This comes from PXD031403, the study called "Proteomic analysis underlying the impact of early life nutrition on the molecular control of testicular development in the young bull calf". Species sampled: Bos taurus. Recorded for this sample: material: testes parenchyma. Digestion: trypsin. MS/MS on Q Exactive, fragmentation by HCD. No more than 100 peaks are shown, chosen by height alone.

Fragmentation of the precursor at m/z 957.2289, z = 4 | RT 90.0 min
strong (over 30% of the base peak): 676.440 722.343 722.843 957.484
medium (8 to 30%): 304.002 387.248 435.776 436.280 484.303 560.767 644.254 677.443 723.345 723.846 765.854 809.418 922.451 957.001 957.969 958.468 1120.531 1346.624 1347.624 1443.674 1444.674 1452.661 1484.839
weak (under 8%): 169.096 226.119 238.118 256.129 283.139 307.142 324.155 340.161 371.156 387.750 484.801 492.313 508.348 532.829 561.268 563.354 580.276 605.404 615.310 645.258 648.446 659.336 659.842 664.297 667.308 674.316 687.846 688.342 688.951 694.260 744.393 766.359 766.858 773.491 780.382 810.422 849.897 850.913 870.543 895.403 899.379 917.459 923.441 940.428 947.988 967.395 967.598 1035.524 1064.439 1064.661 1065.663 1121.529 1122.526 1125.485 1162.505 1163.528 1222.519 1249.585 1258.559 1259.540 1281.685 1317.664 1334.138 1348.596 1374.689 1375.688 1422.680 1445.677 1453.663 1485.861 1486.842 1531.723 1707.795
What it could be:
1. APAPLLLPPPPPPPEPQSSEDPASPPEPQDLSSSVC(+57.02)K [almost certain]
PTMs: carbamidomethylation on C36; Mass error: +1.2 ppm; Share of listed intensity explained: 60%
Assignments:
mz,ion
169.096,b2
226.119,internal PQ
238.118,y4-H2O(2+)
256.129,internal PAS
307.142,y2
324.155,internal PPE
371.156,internal DPAS
560.767,y10(2+)
561.268,y10(2+) M+1
563.354,b6
580.276,y5
605.404,internal PAPLLL
615.310,internal PPPPPE
644.254,internal PQSSED
645.258,internal PQSSED M+1
648.446,a7
664.297,internal PPEPQD
667.308,y6
676.440,b7
677.443,b7 M+1
722.343,y13(2+)
722.843,y13(2+) M+1
723.345,y13(2+) M+2
723.846,y13(2+) M+3
765.854,y14(2+)
766.359,y14(2+) M+1
766.858,y14(2+) M+2
773.491,b8
780.382,y7
849.897,y16(2+)
870.543,b9
967.598,b10
1064.661,b11
1065.663,b11 M+1
1120.531,y10
1121.529,y10 M+1
1122.526,y10 M+2
1162.505,y22-H2O(2+)
1249.585,y11
1346.624,y12
1347.624,y12 M+1
1443.674,y13
1444.674,y13 M+1
1445.677,y13 M+2
1484.839,b15